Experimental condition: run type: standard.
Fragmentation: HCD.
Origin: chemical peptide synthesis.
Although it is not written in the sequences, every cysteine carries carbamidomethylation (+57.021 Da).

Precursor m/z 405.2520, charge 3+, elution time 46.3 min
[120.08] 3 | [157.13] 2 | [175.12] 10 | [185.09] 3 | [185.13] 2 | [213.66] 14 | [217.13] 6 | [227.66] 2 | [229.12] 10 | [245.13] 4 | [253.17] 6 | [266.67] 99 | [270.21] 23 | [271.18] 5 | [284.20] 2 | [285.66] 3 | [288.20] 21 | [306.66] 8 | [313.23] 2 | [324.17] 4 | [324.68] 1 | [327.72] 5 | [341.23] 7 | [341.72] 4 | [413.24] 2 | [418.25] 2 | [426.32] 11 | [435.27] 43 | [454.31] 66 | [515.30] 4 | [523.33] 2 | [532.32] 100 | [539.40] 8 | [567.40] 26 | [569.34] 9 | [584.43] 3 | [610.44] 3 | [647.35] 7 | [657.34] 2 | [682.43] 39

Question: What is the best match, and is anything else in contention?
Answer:
  LRALLDPFLR - 99%

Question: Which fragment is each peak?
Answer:
- 120.08: imm(F)
- 157.13: internal AL-CO
- 175.12: y1
- 185.13: internal AL
- 217.13: internal PF-CO
- 227.66: b4++
- 229.12: internal LD
- 245.13: internal PF
- 253.17: b2-NH3
- 266.67: y4++
- 271.18: y2-NH3
- 284.20: b5++
- 288.20: y2
- 313.23: a3
- 341.23: b3
- 341.72: b6++
- 413.24: internal ALLD
- 418.25: y3-NH3
- 426.32: a4
- 435.27: y3
- 454.31: b4
- 515.30: y4-NH3
- 532.32: y4
- 539.40: a5
- 567.40: b5
- 647.35: y5
- 682.43: b6

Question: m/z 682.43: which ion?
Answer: It is b6 at m/z 682.43: the first 6 residues (LRALLD), charge 1+.

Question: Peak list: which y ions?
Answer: y1, y2, y3, y4 and y5.

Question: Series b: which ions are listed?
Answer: b3, b4, b5 and b6.